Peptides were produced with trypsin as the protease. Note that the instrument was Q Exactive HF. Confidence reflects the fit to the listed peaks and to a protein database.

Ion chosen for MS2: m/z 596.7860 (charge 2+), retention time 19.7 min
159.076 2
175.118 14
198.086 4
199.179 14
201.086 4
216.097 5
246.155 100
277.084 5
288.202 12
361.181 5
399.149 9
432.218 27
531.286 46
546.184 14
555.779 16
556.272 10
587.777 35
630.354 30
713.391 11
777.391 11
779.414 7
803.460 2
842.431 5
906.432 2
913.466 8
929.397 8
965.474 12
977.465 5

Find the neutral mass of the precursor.
A neutral mass of 1191.557 Da follows from (m/z − 1.00728) × 2.

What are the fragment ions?
175.118 y1 +R, 246.155 y2 +A, 361.181 y3 +D, 432.218 y4 +A, 531.286 y5 +V, 630.354 y6 +V, 777.391 y7 +M(+15.99), 906.432 y8 +E, 977.465 y9 +A, 216.097 b2 +QS, 713.391 y7-CH4SO, 842.431 y8-CH4SO, 913.466 y9-CH4SO, 198.086 b2-H2O, 399.149 b4-NH3, 546.184 b5-NH3, 929.397 b9-H2O, 587.777 prec-H2O++, 159.076 int SA, 201.086 int AE, 277.084 int EM(+15.99)

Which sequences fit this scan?
QSAEM(+15.99)VVADAR, 0.99

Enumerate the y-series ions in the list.
y1, y2, y3, y4, y5, y6, y7, y8 and y9.